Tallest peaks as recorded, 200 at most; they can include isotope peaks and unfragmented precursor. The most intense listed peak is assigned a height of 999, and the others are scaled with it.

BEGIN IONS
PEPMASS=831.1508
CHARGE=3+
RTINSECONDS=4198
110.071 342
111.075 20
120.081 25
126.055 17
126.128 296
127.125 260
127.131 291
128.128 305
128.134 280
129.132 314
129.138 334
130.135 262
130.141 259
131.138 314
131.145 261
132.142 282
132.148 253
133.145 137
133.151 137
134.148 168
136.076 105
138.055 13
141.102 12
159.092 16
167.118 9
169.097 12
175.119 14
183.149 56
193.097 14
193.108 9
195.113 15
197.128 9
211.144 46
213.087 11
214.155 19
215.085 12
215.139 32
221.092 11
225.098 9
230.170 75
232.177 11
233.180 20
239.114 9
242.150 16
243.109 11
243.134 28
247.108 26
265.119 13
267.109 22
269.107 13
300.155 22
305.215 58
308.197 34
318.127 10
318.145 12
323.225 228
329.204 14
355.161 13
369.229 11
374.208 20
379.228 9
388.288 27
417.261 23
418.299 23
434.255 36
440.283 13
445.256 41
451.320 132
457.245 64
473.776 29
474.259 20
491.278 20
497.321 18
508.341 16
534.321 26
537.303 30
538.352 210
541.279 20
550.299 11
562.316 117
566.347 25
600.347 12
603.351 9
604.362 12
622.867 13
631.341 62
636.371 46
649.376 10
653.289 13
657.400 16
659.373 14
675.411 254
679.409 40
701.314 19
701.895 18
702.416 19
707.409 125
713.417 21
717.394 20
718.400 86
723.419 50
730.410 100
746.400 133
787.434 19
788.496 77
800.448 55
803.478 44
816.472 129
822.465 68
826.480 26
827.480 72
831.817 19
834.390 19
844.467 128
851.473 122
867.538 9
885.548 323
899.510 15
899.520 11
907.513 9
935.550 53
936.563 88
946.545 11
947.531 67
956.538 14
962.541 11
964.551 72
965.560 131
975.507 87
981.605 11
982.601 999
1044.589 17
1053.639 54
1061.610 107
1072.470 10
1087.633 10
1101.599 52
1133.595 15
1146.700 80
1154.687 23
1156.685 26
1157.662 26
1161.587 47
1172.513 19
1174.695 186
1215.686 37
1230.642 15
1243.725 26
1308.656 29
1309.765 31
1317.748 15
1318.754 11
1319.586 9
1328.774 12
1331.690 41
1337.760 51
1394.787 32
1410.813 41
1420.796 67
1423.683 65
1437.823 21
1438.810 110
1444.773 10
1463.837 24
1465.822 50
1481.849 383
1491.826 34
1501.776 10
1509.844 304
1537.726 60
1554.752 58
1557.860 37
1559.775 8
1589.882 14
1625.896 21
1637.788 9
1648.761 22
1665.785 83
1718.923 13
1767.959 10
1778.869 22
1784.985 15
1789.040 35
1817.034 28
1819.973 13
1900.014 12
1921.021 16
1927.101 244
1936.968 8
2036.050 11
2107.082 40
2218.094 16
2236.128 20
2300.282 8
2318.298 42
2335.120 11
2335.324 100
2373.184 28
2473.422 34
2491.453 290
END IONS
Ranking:
  QLVRPEQLPIYTAPPLHSK(+304.21) (99%)
PTMs: a TMTpro tag on K19 | Calculated monoisotopic mass: 2490.4283 Da | Precursor mass error: +0.9 ppm | Share of listed intensity explained: 70% | Order taken from the database: Q1-L2, V3-R4, P5-E6
Peak labels:
110.071: immonium H
111.075: immonium H M+1
126.128: reporter ion
127.125: reporter ion
127.131: reporter ion
128.128: reporter ion
128.134: reporter ion
129.132: reporter ion
129.138: reporter ion
130.135: reporter ion
130.141: reporter ion
131.138: reporter ion
131.145: reporter ion
132.142: reporter ion
132.148: reporter ion
133.145: reporter ion
133.151: reporter ion
134.148: reporter ion
136.076: immonium Y
141.102: internal AP-CO
167.118: internal PP-CO
169.097: internal AP
183.149: internal LP-CO
195.113: internal PP
211.144: internal LP
214.155: a2
225.098: internal HS
242.150: b2
247.108: internal YT-H2O
265.119: internal YT
305.215: cleaved tag
308.197: internal PPL
329.204: y3-H2O²⁺
355.161: internal PEQ
374.208: internal PIY
445.256: internal PPLH
451.320: y1
473.776: b8-H2O²⁺
497.321: b4
538.352: y2
657.400: y3-H2O
659.373: y9²⁺
675.411: y3
707.409: y10-NH3²⁺
723.419: b6
788.496: y4
851.473: b7
867.538: y5-H2O
885.548: y5
936.563: a8
946.545: b8-H2O
947.531: b8-NH3
964.551: b8
982.601: y6
1044.589: b9-NH3
1053.639: y7
1061.610: b9
1146.700: a10
1154.687: y8
1156.685: b10-H2O
1157.662: b10-NH3
1174.695: b10
1309.765: a11
1317.748: y9
1318.754: y9 M+1
1337.760: b11
1410.813: a12
1420.796: b12-H2O
1438.810: b12
1481.849: a13
1491.826: b13-H2O
1509.844: b13
1589.882: b14-NH3
1789.040: a16
1817.034: b16
2491.453: precursor

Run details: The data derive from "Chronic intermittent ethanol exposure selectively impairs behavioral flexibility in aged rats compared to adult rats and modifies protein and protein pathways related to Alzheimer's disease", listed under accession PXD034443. The sample was taken from Rattus norvegicus. Conditions of this sample: material: hippocampus; time: young adult (8 weeks old at start); tmt mix: ethanol gavage and water gavage rats; fraction: 7. Proteolysis: trypsin. Run on Q Exactive HF.